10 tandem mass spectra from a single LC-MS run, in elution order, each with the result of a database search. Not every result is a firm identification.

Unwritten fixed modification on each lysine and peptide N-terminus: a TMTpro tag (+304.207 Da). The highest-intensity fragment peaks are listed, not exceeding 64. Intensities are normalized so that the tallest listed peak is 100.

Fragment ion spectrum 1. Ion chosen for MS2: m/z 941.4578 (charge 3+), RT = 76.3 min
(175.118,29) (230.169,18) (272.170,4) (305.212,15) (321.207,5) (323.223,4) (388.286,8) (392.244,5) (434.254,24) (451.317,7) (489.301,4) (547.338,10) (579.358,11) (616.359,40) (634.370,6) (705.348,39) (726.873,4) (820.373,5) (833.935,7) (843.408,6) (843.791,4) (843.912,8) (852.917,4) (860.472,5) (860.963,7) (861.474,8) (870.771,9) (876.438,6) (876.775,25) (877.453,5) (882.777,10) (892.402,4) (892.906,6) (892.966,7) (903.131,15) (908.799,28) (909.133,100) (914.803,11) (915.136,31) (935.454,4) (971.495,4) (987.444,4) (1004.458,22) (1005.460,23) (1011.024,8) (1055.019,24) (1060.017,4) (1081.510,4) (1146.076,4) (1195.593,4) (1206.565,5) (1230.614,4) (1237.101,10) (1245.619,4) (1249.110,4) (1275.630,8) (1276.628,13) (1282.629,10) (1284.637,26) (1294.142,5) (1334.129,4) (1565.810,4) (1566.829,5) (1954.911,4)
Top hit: ELSPEQ[Deamidated]S[Phospho]TAGKPSDGSSALDR picked at isotope +1, probable
Annotated peaks: 175.118 (y1); 305.212 (tag ion); 434.254 (b1); 547.338 (b2); 616.359 (b3-H2O); 634.370 (b3); 705.348 (y7); 820.373 (y8); 935.454 (precursor-NH3+++); 971.495 (b6-H2O); 1004.458 (y10); 1005.460 (y10 13C); 1230.614 (b9-H3PO4)

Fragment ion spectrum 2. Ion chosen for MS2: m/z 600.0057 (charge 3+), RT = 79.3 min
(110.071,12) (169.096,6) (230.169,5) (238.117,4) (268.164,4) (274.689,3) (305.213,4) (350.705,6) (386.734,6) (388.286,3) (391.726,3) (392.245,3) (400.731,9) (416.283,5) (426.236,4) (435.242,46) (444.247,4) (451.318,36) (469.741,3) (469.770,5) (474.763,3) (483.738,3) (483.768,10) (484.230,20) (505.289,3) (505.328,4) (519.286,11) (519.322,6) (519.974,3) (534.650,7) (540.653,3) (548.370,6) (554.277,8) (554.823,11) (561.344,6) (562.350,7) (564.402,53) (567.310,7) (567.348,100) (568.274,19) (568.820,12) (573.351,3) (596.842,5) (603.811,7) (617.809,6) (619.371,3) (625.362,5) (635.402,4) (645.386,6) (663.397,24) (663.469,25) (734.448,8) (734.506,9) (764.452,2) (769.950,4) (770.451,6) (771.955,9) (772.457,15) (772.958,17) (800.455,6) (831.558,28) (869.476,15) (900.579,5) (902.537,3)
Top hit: SLGTHS[Phospho]PAVLK, confident
Annotated peaks: 110.071 (imm. H); 169.096 (PA internal); 268.164 (PAV internal); 305.213 (tag ion); 391.726 (b5-H2O++); 392.245 (b1); 400.731 (b5++); 416.283 (y5++); 435.242 (b6-H3PO4++); 451.318 (y1); 483.768 (b7-H3PO4++); 484.230 (b6++); 505.328 (b2); 519.286 (b8-H3PO4++); 519.322 (y7-H3PO4++); 562.350 (b3); 564.402 (y2); 567.348 (precursor-H3PO4+++); 568.274 (b8++); 568.820 (b9-H3PO4++); 617.809 (b9++); 625.362 (b10-H3PO4++); 635.402 (a4); 645.386 (b4-H2O); 663.397 (b4); 663.469 (y3); 734.506 (y4); 772.457 (a5); 800.455 (b5); 831.558 (y5); 869.476 (b6-H3PO4); 900.579 (y6-H3PO4)

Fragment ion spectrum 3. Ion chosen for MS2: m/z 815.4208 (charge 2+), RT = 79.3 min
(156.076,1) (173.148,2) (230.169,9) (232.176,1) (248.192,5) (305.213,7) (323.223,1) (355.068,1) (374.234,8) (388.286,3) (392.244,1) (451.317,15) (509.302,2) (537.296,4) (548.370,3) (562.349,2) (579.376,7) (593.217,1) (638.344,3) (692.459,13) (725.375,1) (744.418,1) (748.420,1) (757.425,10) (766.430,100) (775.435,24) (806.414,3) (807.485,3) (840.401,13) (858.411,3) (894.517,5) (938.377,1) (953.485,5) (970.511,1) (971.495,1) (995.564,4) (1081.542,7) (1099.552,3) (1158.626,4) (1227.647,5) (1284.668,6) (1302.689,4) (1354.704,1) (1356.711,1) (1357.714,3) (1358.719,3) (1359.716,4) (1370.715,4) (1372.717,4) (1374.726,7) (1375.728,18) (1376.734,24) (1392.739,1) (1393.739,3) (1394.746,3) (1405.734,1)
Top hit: S[Phospho]YTSDLQK, confident
Annotated peaks: 305.213 (tag ion); 451.317 (y1); 537.296 (b2-H3PO4); 562.349 (y2-NH3); 579.376 (y2); 638.344 (b3-H3PO4); 692.459 (y3); 725.375 (b4-H3PO4); 766.430 (precursor-H3PO4++); 806.414 (precursor-H2O++); 807.485 (y4); 840.401 (b5-H3PO4); 894.517 (y5); 938.377 (b5); 953.485 (b6-H3PO4); 995.564 (y6); 1081.542 (b7-H3PO4); 1158.626 (y7)

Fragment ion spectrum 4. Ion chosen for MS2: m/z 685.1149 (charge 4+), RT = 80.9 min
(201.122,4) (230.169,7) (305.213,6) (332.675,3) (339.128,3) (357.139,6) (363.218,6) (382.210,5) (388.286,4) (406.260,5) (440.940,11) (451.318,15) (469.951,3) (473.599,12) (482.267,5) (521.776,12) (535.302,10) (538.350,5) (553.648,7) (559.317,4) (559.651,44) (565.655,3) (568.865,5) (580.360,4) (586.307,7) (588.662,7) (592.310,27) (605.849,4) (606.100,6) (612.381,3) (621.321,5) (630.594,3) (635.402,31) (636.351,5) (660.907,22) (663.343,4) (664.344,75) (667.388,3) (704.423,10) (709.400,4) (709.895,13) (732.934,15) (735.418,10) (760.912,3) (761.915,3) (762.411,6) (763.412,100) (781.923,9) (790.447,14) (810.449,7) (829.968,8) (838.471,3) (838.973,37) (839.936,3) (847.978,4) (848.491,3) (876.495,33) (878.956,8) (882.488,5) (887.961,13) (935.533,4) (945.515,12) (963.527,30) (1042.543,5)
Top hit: TEEVLSPDGSPSKS[Phospho]PSK, confident
Annotated peaks: 201.122 (LS internal); 305.213 (tag ion); 357.139 (SPDG internal); 406.260 (b1); 451.318 (y1); 473.599 (y7+++); 535.302 (b2); 538.350 (y2); 568.865 (y5-H3PO4++); 592.310 (y11+++); 612.381 (y6-H3PO4++); 621.321 (y12+++); 635.402 (y3); 636.351 (a3); 660.907 (y7-H3PO4++); 664.344 (b3); 704.423 (y4-H3PO4); 709.895 (y7++); 732.934 (y9-H3PO4++); 735.418 (a4); 763.412 (b4); 781.923 (y9++); 790.447 (y10-H3PO4++); 838.973 (y11-H3PO4++); 876.495 (b5); 878.956 (y11-H2O++); 882.488 (y12-H3PO4++); 887.961 (y11++); 935.533 (a6); 945.515 (b6-H2O); 963.527 (b6)

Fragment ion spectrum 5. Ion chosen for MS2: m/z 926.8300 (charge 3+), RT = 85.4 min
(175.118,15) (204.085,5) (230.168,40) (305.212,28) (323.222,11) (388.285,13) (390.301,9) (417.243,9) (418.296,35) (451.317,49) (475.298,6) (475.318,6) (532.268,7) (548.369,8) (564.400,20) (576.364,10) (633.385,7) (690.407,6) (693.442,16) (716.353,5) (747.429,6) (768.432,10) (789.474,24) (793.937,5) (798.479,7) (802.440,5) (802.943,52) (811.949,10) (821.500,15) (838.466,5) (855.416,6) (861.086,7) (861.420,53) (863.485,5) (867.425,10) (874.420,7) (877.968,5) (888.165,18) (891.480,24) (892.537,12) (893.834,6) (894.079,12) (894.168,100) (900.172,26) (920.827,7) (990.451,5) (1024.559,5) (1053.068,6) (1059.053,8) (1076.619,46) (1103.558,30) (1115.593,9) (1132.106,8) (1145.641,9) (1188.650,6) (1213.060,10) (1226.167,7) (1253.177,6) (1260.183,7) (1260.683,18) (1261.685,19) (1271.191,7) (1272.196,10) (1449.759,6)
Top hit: LGTGGGGSPDKS[Phospho]PSAQELK, confident
Annotated peaks: 305.212 (tag ion); 390.301 (a1); 418.296 (b1); 451.317 (y1); 475.318 (b2); 548.369 (a3); 564.400 (y2); 576.364 (b3); 633.385 (b4); 690.407 (b5); 693.442 (y3); 747.429 (b6); 768.432 (b11++); 789.474 (y9-H3PO4++); 802.943 (b12-H3PO4++); 821.500 (y4); 838.466 (y9++); 863.485 (a8); 891.480 (b8); 892.537 (y5); 894.168 (precursor-H3PO4+++); 920.827 (precursor-H2O+++); 1024.559 (y15-H3PO4++); 1053.068 (y16-H3PO4++); 1059.053 (b17-H3PO4++); 1076.619 (y7); 1103.558 (b10); 1115.593 (b18-H3PO4++); 1132.106 (y18-H3PO4++); 1145.641 (y8-H3PO4)

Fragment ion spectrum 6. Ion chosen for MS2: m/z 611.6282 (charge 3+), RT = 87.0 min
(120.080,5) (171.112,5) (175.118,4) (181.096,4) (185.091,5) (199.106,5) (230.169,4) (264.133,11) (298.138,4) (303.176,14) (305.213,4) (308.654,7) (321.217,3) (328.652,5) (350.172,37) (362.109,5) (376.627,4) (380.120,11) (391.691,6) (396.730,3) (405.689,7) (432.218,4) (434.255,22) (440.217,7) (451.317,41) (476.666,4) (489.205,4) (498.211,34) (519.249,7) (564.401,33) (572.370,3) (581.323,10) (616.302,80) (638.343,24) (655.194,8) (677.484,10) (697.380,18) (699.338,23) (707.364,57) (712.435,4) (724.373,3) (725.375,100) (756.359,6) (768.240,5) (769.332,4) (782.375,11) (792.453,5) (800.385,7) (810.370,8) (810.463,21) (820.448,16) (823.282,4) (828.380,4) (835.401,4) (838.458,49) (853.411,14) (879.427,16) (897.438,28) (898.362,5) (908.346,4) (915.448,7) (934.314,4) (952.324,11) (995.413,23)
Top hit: EFGSLPTT[Phospho]PSEQR, confident
Annotated peaks: 120.080 (imm. F); 171.112 (PT-CO internal); 175.118 (y1); 181.096 (PT-H2O internal); 185.091 (PS internal); 199.106 (PT internal); 303.176 (y2); 305.213 (tag ion); 308.654 (y5++); 350.172 (y6-H3PO4++); 362.109 (PTT[Phospho]-H2O internal); 380.120 (PTT[Phospho] internal); 432.218 (y3); 434.255 (b1); 489.205 (y8-H2O++); 498.211 (y8++); 519.249 (y4); 581.323 (b2); 616.302 (y5); 638.343 (b3); 697.380 (a4); 699.338 (y6-H3PO4); 707.364 (b4-H2O); 725.375 (b4); 800.385 (y7-H3PO4); 810.463 (a5); 820.448 (b5-H2O); 838.458 (b5); 897.438 (y8-H3PO4); 898.362 (y7); 995.413 (y8)

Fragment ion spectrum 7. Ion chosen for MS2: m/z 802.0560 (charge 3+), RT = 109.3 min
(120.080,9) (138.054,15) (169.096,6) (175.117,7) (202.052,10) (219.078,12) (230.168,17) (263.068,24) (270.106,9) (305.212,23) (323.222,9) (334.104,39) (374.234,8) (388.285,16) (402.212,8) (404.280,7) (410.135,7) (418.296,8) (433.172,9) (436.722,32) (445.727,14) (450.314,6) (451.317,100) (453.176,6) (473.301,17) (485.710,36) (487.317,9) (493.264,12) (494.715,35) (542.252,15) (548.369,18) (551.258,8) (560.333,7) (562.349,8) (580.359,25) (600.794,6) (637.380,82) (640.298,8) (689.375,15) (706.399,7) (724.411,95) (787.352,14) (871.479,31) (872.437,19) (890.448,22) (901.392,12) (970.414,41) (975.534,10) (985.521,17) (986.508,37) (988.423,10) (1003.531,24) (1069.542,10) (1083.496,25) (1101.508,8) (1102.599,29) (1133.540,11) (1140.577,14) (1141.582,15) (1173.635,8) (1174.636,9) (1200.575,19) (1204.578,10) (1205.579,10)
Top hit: S[Phospho]VSENSLVAM[Oxidation]DFSGEK, probable
Annotated peaks: 120.080 (imm. F); 219.078 (AM[Oxidation] internal); 263.068 (M[Oxidation]D internal); 305.212 (tag ion); 334.104 (AM[Oxidation]D internal); 410.135 (M[Oxidation]DF internal); 433.172 (VAM[Oxidation]D internal); 451.317 (y1); 473.301 (b2-H3PO4); 560.333 (b3-H3PO4); 562.349 (y2-H2O); 580.359 (y2); 637.380 (y3); 640.298 (b3-H2O); 689.375 (b4-H3PO4); 706.399 (y4-H2O); 724.411 (y4); 787.352 (b4); 871.479 (y5); 890.448 (b6-H3PO4); 901.392 (b5); 970.414 (b6-H2O); 986.508 (y6); 988.423 (b6); 1003.531 (b7-H3PO4); 1069.542 (y7-CH4SO); 1083.496 (b7-H2O); 1101.508 (b7); 1102.599 (b8-H3PO4); 1133.540 (y7); 1140.577 (y8-CH4SO); 1141.582 (y8-CH4SO 13C); 1173.635 (b9-H3PO4); 1174.636 (b9-H3PO4 13C); 1200.575 (b8); 1204.578 (y8); 1205.579 (y8 13C)

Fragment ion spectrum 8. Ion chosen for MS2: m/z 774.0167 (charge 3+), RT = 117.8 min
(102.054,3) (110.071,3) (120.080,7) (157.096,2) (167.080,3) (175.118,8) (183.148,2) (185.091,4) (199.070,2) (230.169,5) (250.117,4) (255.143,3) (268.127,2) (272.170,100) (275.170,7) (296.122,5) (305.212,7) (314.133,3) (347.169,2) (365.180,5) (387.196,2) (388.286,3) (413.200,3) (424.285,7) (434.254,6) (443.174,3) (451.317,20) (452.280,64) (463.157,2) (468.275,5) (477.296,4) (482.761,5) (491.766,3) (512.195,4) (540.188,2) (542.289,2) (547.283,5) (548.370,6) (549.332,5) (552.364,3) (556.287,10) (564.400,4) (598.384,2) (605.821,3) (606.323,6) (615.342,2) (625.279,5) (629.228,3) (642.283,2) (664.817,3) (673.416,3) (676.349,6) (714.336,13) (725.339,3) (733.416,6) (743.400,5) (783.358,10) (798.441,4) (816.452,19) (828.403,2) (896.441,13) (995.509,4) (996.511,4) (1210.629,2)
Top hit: FPPST[Phospho]PSEVLS[Phospho]PTEDPR, likely; FPPSTPS[Phospho]EVLS[Phospho]PTEDPR, unlikely
Same sequence; the site is what is uncertain.
Annotated peaks for the leading candidate: 102.054 (imm. E); 120.080 (imm. F); 157.096 (PS-CO internal); 167.080 (PS-H2O internal); 175.118 (y1); 185.091 (PS internal); 255.143 (y2-NH3); 272.170 (y2); 296.122 (PSE-H2O internal); 305.212 (tag ion); 314.133 (PSE internal); 387.196 (y3); 413.200 (PSEV internal); 424.285 (a1); 443.174 (PTED internal); 452.280 (b1); 463.157 (PPST[Phospho] internal); 549.332 (b2); 714.336 (y6); 733.416 (b4); 783.358 (y7-H3PO4); 816.452 (b5-H3PO4); 896.441 (y8-H3PO4); 995.509 (y9-H3PO4); 996.511 (y9-H3PO4 13C)

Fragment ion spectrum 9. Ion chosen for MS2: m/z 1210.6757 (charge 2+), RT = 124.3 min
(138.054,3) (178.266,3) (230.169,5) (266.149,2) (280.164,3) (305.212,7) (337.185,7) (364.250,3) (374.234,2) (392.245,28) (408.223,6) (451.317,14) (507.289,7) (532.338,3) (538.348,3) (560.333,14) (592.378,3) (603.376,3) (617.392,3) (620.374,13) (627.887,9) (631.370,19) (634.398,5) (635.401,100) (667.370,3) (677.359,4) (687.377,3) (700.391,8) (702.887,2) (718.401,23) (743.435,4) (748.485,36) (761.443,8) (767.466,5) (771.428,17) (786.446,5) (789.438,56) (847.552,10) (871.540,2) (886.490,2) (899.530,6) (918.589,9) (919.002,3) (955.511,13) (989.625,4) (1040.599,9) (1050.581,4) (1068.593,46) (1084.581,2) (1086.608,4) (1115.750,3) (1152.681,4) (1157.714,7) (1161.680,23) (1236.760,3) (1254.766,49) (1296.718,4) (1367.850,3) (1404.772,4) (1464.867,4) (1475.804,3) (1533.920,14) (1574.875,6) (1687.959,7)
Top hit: SPAASAPS[Phospho]LPPAAAVLPSK, confident
Annotated peaks: 266.149 (PPA internal); 305.212 (tag ion); 337.185 (PPAA internal); 364.250 (a1); 392.245 (b1); 408.223 (PPAAA internal); 451.317 (y1); 507.289 (PPAAAV internal); 532.338 (a3); 538.348 (y2); 560.333 (b3); 603.376 (a4); 617.392 (y3-H2O); 627.887 (y10++); 631.370 (b4); 635.401 (y3); 700.391 (b5-H2O); 718.401 (b5); 748.485 (y4); 761.443 (a6); 767.466 (y13-H3PO4++); 771.428 (b6-H2O); 789.438 (b6); 847.552 (y5); 886.490 (b7); 918.589 (y6); 955.511 (b8-H3PO4); 989.625 (y7); 1068.593 (b9-H3PO4); 1157.714 (y9); 1161.680 (precursor-H3PO4++); 1236.760 (y10-H2O); 1254.766 (y10); 1367.850 (y11); 1404.772 (b13-H3PO4); 1475.804 (b14-H3PO4); 1533.920 (y13-H3PO4); 1574.875 (b15-H3PO4); 1687.959 (b16-H3PO4)

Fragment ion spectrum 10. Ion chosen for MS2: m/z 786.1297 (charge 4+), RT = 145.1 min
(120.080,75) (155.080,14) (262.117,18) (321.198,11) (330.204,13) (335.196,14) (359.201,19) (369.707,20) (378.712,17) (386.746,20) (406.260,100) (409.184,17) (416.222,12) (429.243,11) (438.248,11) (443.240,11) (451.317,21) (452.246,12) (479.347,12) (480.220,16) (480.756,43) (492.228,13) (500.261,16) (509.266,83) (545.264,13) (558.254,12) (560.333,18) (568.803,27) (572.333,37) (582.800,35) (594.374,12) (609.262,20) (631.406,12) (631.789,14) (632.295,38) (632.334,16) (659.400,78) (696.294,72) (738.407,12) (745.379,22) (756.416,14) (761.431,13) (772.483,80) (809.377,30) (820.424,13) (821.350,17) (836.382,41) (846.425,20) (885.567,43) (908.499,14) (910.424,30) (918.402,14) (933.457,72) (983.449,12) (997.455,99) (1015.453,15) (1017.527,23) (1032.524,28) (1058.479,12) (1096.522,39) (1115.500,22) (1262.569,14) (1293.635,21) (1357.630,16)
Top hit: TPGVLLPGVGGPSAFGM[Oxidation]TS[Phospho]PPPPTS[Phospho]PSR, possible; TPGVLLPGVGGPSAFGM[Oxidation]T[Phospho]SPPPPTS[Phospho]PSR, unlikely; TPGVLLPGVGGPSAFGM[Oxidation]TS[Phospho]PPPPT[Phospho]SPSR, unlikely; TPGVLLPGVGGPS[Phospho]AFGM[Oxidation]TSPPPPTS[Phospho]PSR, unlikely
Same sequence; the site is what is uncertain.
Annotated peaks for the leading candidate: 120.080 (imm. F); 359.201 (y3); 406.260 (b1); 560.333 (b3); 631.406 (a4); 659.400 (b4); 772.483 (b5); 820.424 (y8-H3PO4); 821.350 (y7); 885.567 (b6); 918.402 (y8); 1015.453 (y9)

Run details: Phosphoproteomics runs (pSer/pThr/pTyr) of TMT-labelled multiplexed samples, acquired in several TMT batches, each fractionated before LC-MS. TMT-labelled peptides enriched for phosphopeptides (pS/pT/pY), fractionated, analysed by LC-MS with a 180 min gradient. The sample: fraction: 5. Proteins were cut into peptides with trypsin. The data were collected using HCD fragmentation.